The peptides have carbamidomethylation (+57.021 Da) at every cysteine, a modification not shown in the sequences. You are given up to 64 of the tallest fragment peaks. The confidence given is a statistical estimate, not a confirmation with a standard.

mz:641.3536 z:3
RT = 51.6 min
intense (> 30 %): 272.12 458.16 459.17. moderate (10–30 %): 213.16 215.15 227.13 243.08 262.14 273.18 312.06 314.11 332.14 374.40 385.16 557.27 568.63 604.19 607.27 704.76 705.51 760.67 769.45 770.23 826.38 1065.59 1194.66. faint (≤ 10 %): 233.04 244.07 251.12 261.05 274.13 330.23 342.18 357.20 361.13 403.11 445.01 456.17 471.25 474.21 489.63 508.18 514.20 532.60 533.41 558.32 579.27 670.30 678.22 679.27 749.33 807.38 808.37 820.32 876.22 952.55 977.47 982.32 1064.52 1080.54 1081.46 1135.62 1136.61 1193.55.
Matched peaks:
y2 +DK: 262.14
y3 +V: 361.13
y4 +P: 458.16
y5 +V: 557.27
y6 +L: 670.30
y7 +H: 807.38
y9 +GL: 977.47
y10 +S: 1064.52
y11 +A: 1135.62
y11 2+: 568.63
y12 2+ +A: 604.19
y14 2+ +MA: 704.76
y15 2+ +E: 769.45
y16 2+ +I: 826.38
b3 +TAV: 272.12
b4 +I: 385.16
b5 +E: 514.20
a4: 357.20
y4 isotope: 459.17
Proposed peptide: TAVIEMAAASGLHLVPVDK (almost certain)
PTMs: none; Chemical formula: C85H144N22O26S; Theoretical neutral mass: 1921.0343 Da; Precursor mass error: +2.4 ppm; Explained intensity: 49%; Bonds covered: 13 of 18; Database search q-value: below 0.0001; Source protein: Glycerate kinase (glxK, P42100); Position in protein: 85-103

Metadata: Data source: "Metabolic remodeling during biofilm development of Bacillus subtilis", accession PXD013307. Species: Bacillus subtilis subsp. subtilis NCIB 3610 = ATCC 6051 = DSM 10. Sample conditions: strain: NCIB 3610; material: pellicle biofilm cells; time: 32 h. The proteins were cleaved with trypsin. Fragmentation type: HCD. Fragment tolerance: 0.5 m/z.